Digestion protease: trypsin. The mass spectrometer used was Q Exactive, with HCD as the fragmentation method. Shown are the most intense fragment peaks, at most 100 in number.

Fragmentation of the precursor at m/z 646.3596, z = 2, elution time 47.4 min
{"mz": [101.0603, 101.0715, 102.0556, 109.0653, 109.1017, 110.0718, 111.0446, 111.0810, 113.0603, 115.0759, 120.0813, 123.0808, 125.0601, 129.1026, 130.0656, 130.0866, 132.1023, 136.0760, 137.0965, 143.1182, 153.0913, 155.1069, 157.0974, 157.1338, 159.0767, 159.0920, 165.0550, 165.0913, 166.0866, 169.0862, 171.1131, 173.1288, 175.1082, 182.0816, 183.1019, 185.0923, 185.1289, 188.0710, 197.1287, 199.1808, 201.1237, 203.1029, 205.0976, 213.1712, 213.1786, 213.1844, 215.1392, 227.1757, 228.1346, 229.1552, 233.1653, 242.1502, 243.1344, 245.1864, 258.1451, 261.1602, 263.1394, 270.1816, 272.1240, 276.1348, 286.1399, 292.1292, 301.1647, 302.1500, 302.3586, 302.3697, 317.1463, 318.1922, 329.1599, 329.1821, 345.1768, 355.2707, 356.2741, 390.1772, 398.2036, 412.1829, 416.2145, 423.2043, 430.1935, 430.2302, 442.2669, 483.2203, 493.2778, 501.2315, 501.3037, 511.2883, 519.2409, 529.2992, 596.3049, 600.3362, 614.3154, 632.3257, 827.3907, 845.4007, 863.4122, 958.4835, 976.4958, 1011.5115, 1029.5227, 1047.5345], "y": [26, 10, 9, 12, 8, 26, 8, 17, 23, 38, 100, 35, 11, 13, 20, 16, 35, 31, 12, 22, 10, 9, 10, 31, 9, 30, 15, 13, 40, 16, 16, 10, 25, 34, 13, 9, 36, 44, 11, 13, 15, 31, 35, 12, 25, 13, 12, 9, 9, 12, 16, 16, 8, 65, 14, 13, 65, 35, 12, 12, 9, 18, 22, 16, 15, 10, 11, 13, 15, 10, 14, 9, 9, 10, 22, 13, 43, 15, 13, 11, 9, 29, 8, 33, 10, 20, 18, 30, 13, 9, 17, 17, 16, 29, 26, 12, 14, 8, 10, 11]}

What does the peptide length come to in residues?
Peptide length = 14 residues.

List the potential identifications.
TTSSAAISSGLALL 99%

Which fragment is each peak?
132.1023 y1
175.1082 a2
185.0923 b2-H2O
203.1029 b2
227.1757 y2-H2O
245.1864 y2
272.1240 b3-H2O
430.1935 b5-H2O
501.2315 b6-H2O
519.2409 b6
614.3154 b7-H2O
632.3257 b7
845.4007 b10-H2O
863.4122 b10
958.4835 b11-H2O
976.4958 b11
1029.5227 b12-H2O
1047.5345 b12

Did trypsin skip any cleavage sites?
None were missed.